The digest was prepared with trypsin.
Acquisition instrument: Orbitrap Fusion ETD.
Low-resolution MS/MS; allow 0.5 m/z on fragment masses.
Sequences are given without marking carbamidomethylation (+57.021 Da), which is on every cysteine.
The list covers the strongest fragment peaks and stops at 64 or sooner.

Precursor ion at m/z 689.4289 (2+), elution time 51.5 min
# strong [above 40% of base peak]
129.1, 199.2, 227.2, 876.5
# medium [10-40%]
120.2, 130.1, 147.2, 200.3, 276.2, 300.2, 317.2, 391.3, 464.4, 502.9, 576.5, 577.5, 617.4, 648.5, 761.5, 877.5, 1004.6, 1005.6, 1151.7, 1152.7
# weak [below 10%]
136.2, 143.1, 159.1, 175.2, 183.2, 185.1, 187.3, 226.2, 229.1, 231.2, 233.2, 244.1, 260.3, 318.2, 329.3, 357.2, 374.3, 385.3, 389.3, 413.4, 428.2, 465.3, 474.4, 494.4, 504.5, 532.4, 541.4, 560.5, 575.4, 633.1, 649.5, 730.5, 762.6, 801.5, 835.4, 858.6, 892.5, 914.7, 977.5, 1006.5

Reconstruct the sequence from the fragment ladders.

The precursor is at m/z 689.4289, its charge is 2+, and its neutral mass is 1376.843 Da.

Take water plus a proton (19.018) as the start and read the y series from the C-terminus:
y1 147.2: +128.2 = K/Q
y2 260.3: +113.1 = L/I
y3 317.2: +56.9 = G
y4 464.4: +147.2 = F
y6 648.5: +184.1 = a gap that fits A + L/I, or P + S (order open)
y7 761.5: +113.0 = L/I
y8 876.5: +115.0 = D
y9 1004.6: +128.1 = K/Q
y10 1151.7: +147.1 = F
What is left from the last y ion to MH+: 226.2 = a gap that fits E + P, or L/I + L/I (order open)

b series, read from the N-terminus, beginning at a proton (1.007):
b2 227.2: +226.2 = a gap that fits E + P, or L/I + L/I (order open)
b3 374.3: +147.1 = F
b5 617.4: +243.1 = a gap that fits D + K/Q, or E + N, or G + W, or R + S (order open)
b6 730.5: +113.1 = L/I
b7 801.5: +71.0 = A
b8 914.7: +113.2 = L/I

The steps fix (226.2 Da)F(K/Q)DLALFGL(K/Q), where a mass stands for residues that they leave open. I and L are not distinguished.

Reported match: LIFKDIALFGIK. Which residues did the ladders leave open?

226.2: LI, 226.168 by calculation
Whole peptide: calculated 1376.843 Da, measured 1376.843.

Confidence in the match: 99%
Peak identities: 199.2 a2 | 129.1 y1-H2O | 876.5 y8 | 227.2 b2 | 1151.7 y10 | 877.5 y8 13C | 120.2 imm F | 464.4 y4 | 147.2 y1 | 648.5 y6 | 1152.7 y10 13C | 1004.6 y9 | 761.5 y7 | 576.5 y10 2+ | 502.9 y9 2+ | 317.2 y3 | 300.2 y3-NH3 | 617.4 b5 | 762.6 y7 13C | 260.3 y2 | 649.5 y6 13C | 465.3 y4 13C | 858.6 y8-H2O | 730.5 b6 | 801.5 b7 | 914.7 b8 | 474.4 a4 | 374.3 b3